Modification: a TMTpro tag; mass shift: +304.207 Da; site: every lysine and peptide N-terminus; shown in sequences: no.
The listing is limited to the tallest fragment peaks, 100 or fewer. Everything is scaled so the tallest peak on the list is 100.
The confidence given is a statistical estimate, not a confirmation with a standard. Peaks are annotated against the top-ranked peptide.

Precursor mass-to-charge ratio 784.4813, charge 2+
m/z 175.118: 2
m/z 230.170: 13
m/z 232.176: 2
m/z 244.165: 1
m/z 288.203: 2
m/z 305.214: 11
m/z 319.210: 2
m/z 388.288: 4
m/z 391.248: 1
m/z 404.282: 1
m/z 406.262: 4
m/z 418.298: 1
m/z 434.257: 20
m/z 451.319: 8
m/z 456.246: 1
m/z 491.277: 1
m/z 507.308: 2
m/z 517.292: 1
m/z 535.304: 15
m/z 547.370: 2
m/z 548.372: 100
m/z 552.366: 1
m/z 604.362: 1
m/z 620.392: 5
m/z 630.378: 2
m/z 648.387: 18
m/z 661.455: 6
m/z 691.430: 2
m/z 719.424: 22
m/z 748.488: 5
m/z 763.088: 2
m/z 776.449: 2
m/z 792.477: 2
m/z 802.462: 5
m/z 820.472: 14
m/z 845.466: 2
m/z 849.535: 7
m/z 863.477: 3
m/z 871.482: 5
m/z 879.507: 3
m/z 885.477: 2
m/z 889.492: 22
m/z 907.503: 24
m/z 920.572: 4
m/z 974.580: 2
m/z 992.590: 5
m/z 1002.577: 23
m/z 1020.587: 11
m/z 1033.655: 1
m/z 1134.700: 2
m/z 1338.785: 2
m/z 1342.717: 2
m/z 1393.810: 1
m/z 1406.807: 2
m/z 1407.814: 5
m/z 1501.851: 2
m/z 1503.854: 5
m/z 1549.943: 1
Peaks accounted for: cleaved tag at 305.214; a1 at 406.262; b1 at 434.257; y1 at 451.319; a2 at 507.308; b2-H2O at 517.292; b2 at 535.304; y2 at 548.372; a3 at 620.392; b3-H2O at 630.378; b3 at 648.387; y3 at 661.455; a4 at 691.430; b4 at 719.424; y4 at 748.488; a5 at 792.477; b5-H2O at 802.462; b5 at 820.472; y5 at 849.535; a6 at 879.507; b6-H2O at 889.492; b6 at 907.503; y6 at 920.572; a7 at 992.590; b7-H2O at 1002.577; b7 at 1020.587; y7 at 1033.655; y8 at 1134.700
Peptide: ETLATSIPK (very high)
Modified residues: only the fixed ones
Formula: C58[13C]14H124N12[15N]4O21
Theoretical neutral mass: 1566.9478 Da
Error: +0.2 ppm
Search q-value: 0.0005
Protein match: Nascent polypeptide-associated complex subunit alpha, muscle-specific form (Naca, P70670)
Position in protein: 885-893
Species: Mus musculus
Stretches of unproven order: none

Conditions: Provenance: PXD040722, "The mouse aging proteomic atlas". The analysed material came from Mus musculus. Experimental condition: strain: C57BL/6J; genotype: wild type; mixed in run: ages 6, 15, 24 and 30 months. Proteins were digested with trypsin. MS/MS acquired on Orbitrap Fusion Lumos.